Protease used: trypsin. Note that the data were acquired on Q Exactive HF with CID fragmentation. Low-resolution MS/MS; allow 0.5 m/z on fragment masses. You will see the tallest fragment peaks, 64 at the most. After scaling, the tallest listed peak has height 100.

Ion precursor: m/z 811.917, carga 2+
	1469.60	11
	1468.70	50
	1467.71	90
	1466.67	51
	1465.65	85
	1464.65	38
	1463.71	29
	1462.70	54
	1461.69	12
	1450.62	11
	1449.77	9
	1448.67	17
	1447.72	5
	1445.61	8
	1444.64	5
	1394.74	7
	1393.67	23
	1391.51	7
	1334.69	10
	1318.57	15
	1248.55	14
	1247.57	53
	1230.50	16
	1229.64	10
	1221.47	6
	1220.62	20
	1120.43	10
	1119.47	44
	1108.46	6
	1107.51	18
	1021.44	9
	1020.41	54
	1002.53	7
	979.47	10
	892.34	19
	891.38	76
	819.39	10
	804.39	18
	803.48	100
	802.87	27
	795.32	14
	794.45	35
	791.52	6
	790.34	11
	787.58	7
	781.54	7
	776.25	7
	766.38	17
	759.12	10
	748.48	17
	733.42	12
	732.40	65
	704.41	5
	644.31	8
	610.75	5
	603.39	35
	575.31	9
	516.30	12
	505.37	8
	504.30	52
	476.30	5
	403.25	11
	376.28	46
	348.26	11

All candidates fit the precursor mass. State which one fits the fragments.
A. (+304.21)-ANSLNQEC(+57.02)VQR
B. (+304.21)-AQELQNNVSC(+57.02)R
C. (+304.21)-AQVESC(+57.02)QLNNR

(+304.21)-AQVESC(+57.02)QLNNR (C).

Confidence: 99%
Interpreted peaks:
a1	348.26
b1	376.28
y3	403.25
a2	476.30
b2	504.30
b2 isotope	505.37
y4	516.30
a3	575.31
b3	603.39
y5	644.31
a4	704.41
b4	732.40
b4 isotope	733.42
p-H2O++	802.87
y6	804.39
b5	819.39
y7	891.38
y7 isotope	892.34
b6	979.47
y8-H2O	1002.53
y8	1020.41
y8 isotope	1021.44
b7	1107.51
b7 isotope	1108.46
y9	1119.47
y9 isotope	1120.43
b8	1220.62
b8 isotope	1221.47
y10-H2O	1229.64
y10-NH3	1230.50
y10	1247.57
y10 isotope	1248.55
b9	1334.69
b10	1448.67
b10 isotope	1449.77